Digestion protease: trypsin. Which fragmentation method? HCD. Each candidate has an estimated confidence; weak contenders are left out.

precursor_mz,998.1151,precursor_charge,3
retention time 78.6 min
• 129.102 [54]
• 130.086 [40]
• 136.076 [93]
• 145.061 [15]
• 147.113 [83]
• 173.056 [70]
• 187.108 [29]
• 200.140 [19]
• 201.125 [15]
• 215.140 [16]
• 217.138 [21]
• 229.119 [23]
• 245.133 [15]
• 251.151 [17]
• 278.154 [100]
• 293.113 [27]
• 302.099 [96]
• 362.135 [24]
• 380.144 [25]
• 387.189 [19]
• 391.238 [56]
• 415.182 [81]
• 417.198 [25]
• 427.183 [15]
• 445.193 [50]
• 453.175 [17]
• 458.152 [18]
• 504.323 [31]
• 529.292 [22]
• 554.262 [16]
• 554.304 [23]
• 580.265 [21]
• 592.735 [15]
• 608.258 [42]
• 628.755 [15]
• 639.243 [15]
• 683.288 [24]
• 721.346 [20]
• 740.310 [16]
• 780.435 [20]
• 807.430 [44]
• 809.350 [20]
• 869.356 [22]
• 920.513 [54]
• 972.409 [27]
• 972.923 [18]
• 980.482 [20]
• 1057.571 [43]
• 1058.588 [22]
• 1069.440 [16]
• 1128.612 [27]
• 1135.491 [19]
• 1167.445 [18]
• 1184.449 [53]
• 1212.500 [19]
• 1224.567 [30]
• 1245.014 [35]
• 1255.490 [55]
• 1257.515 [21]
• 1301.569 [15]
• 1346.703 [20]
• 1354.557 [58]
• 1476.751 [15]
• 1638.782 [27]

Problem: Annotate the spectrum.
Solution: y1 +K = 147.113, y2 +M = 278.154, y3 +L = 391.238, y4 +L = 504.323, y7 +STD = 807.430, y8 +L = 920.513, y9 +H = 1057.571, y9^2 = 529.292, y10 +A = 1128.612, y12 +SM = 1346.703, y14 +YE = 1638.782, b1 +[Carbamyl]-E = 173.056, b2 +E = 302.099, b3 +L = 415.182, b5 +MH = 683.288, b6 +G = 740.310, b7 +E = 869.356, b9 +EA = 1069.440, b10 +D = 1184.449, b10^2 = 592.735, b11 +A = 1255.490, b12 +V = 1354.557, b22^2 = 1245.014, b23^2 +L = 1301.569, y1-H2O = 129.102, y1-NH3 = 130.086, a1 = 145.061, a3 = 387.189, LS internal = 201.125, LM-CO internal = 217.138, DL internal = 229.119, LM internal = 245.133, HL internal = 251.151, YE internal = 293.113, YES-H2O internal = 362.135, YES internal = 380.144, LSTD internal = 417.198, HGEE internal = 453.175, Y immonium = 136.076

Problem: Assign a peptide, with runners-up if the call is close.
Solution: [Carbamyl]-EELMHGEEADAVYESMAHLSTDLLMK
P(correct): 0.99
Next best: -

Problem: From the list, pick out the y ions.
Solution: y1, y2, y3, y4, y7, y8, y9, y10, y12 and y14.

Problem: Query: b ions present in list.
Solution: b1, b2, b3, b5, b6, b7, b9, b10, b11, b12, b22 and b23.

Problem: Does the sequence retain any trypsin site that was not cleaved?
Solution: No missed sites.